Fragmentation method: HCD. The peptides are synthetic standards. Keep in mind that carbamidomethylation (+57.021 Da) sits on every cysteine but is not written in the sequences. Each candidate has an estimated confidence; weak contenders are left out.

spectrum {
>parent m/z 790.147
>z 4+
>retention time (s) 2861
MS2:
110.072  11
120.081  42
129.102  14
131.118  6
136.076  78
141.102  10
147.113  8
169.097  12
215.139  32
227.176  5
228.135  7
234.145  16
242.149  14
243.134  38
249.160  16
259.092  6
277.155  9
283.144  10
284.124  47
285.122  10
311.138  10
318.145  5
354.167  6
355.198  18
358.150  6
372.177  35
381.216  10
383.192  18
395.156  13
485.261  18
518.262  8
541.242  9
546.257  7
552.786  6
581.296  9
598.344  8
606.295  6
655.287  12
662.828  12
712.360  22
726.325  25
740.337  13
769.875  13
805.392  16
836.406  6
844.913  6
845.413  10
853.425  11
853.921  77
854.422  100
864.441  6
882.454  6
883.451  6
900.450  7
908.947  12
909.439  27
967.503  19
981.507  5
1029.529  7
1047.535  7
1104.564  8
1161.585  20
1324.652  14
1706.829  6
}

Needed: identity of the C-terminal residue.
Lysine, symbol K.

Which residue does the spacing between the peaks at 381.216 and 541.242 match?
Between the peaks lies a gap of 160.026, matching cysteine (C) with carbamidomethylation, for which the residue mass is 160.031.

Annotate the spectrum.
y1+ +K 147.113
y2+ +S 234.145
y3+ +F 381.216
y4+ +C 541.242
y5+ +N 655.287
y6+ +A 726.325
y7+ +K 854.422
y8+ +L 967.503
y9+ +H 1104.564
y9++ 552.786
y10+ +G 1161.585
y10++ 581.296
y11+ +Y 1324.652
y11++ 662.828
y12++ +V 712.360
y13++ +D 769.875
y14++ +A 805.392
y15+ +P 1706.829
y15++ 853.921
b2+ +LE 243.134
b3+ +E 372.177
b4+ +L 485.261
b5+ +L 598.344
b9+ 1047.535
y1-H2O+ 129.102
y7-H2O+ 836.406
y15-H2O++ 844.913
y15-NH3++ 845.413
y16-H2O++ 908.947
y16-NH3++ 909.439
b3-H2O+ 354.167
b8-H2O+ 882.454
b9-H2O+ 1029.529
a2+ 215.139
internal PA-CO 141.102
internal PA 169.097
internal LL 227.176
internal LN 228.135
internal LQ 242.149
internal YL-CO 249.160
internal EE 259.092
internal YL 277.155
internal FY-CO 283.144
internal PAD 284.124
internal FY 311.138
internal YGH 358.150
internal PADV 383.192
internal PADVY 546.257
imm(H) 110.072
imm(F) 120.081
imm(Y) 136.076
b8-H2O+ isotope 883.451

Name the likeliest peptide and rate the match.
LEELLNSTFYLQPADVYGHLKANCFSK
ID confidence: 99%
Runners-up: n/a

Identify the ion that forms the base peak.
The ion y7+ accounts for m/z 854.422: the last 7 residues (KANCFSK), charge 1+.

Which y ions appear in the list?
y1, y2, y3, y4, y5, y6, y7, y8, y9, y10, y11, y12, y13, y14 and y15.

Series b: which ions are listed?
b2, b3, b4, b5 and b9.

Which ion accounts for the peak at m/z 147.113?
The signal at m/z 147.113 is annotated y1+: the last residue (K), charge 1+.